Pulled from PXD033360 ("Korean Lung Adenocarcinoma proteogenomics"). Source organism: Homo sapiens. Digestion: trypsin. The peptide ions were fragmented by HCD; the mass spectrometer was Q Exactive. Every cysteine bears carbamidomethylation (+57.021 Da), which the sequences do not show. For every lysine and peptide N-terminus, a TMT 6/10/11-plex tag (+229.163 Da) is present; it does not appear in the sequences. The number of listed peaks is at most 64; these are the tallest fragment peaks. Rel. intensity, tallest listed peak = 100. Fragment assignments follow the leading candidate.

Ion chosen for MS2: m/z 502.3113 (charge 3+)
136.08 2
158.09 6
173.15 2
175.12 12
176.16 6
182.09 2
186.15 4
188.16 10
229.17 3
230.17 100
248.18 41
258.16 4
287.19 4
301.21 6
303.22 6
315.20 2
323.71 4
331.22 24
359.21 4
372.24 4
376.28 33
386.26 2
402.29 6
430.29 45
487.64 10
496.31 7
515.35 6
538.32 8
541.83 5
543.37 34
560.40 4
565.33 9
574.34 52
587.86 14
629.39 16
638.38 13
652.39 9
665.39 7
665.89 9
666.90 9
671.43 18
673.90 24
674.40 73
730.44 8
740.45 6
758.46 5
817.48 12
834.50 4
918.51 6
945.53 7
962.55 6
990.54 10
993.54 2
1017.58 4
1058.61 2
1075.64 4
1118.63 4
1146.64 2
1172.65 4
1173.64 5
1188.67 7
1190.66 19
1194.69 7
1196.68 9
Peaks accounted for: {"230.17": "tag ion", "303.22": "a1", "315.20": "y3-NH3²⁺", "323.71": "y3²⁺", "331.22": "b1", "376.28": "y1", "402.29": "a2", "430.29": "b2", "496.31": "parent-H2O³⁺", "515.35": "y2-NH3", "538.32": "y7²⁺", "543.37": "b3", "565.33": "b8²⁺", "587.86": "y8²⁺", "629.39": "y3-NH3", "671.43": "b4", "730.44": "y4-NH3", "740.45": "b5-H2O", "758.46": "b5", "817.48": "y5-NH3", "834.50": "y5", "945.53": "y6-NH3", "962.55": "y6", "1058.61": "y7-NH3", "1075.64": "y7"}
Interpretation: TVLQSTNRK, high
PTMs: only the fixed ones | Theoretical neutral mass: 1503.9139 Da | Error: -1.2 ppm | Explained intensity: 49% | Backbone bonds with an ion: 7 of 8 | Source protein: Cingulin (CGN, Q9P2M7) | Residues: 1069-1077 | Order taken from the database: N7-R8